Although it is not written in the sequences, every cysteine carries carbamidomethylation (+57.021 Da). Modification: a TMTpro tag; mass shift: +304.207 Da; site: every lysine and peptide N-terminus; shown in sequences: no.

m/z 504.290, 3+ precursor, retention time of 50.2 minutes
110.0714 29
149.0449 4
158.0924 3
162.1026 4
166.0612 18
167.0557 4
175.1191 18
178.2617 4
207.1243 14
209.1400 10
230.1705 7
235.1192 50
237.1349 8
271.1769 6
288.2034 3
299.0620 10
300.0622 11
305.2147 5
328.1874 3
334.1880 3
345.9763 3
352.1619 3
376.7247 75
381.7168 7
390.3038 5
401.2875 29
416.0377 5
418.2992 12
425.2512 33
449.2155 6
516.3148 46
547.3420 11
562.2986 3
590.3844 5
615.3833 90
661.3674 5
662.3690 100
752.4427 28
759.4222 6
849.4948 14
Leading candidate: LEDPHVDIIR
Assignment confidence: 0.99
Formula: C61[13C]7H112N16[15N]2O20 | Share of listed intensity explained: 87% | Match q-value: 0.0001 | Taxon: Mus musculus | Measured neutral mass: 1509.848 Da
Annotated peaks: 110.0714 (H immonium); 158.0924 (y1-NH3); 175.1191 (y1); 207.1243 (int(PH-CO)); 209.1400 (int(HV-CO)); 235.1192 (int(PH)); 237.1349 (int(HV)); 271.1769 (y2-NH3); 288.2034 (y2); 305.2147 (tag ion); 328.1874 (int(VDI)); 334.1880 (int(PHV)); 352.1619 (int(HVD)); 376.7247 (y6^2); 390.3038 (a1); 401.2875 (y3); 418.2992 (b1); 425.2512 (y7^2); 449.2155 (int(DPHV)); 516.3148 (y4); 547.3420 (b2); 562.2986 (int(PHVDI)); 615.3833 (y5); 662.3690 (b3); 752.4427 (y6); 759.4222 (b4); 849.4948 (y7)

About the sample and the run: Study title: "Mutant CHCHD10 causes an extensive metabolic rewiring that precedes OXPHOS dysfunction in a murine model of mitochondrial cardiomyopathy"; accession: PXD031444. Sampled organism(s): Mus musculus. Sample details: material: heart. enzyme=trypsin. MS/MS on Orbitrap Fusion Lumos, fragmentation by HCD.